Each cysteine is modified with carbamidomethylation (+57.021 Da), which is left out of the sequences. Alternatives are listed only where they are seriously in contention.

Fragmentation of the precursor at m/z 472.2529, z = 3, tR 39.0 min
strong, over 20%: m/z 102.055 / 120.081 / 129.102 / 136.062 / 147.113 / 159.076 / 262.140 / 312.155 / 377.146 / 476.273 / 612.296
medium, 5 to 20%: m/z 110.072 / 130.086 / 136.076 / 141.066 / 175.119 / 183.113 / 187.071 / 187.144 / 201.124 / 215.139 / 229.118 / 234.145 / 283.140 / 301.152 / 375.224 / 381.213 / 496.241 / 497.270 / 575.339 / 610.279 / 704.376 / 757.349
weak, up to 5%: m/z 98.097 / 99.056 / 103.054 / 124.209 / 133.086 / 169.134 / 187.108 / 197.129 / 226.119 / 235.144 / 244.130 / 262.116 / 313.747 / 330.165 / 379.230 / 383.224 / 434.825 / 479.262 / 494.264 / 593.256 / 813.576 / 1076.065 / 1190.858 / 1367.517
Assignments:
147.113 → y(1)
262.140 → y(2)
375.224 → y(3)
476.273 → y(4)
575.339 → y(5)
704.376 → y(6)
301.152 → b(3)
497.270 → b(5)
612.296 → b(6)
129.102 → y(1)-H2O
130.086 → y(1)-NH3
244.130 → y(2)-H2O
283.140 → b(3)-H2O
479.262 → b(5)-H2O
312.155 → internal-PVD
330.165 → internal-EVT
102.055 → immonium E
Proposed peptide: DGKPVDVEVTLDK, probability 99%
Modifications: none
Bond coverage: 9 of 12
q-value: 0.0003
Precursor neutral mass: 1413.737 Da

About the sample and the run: Proteins were cut into peptides with trypsin.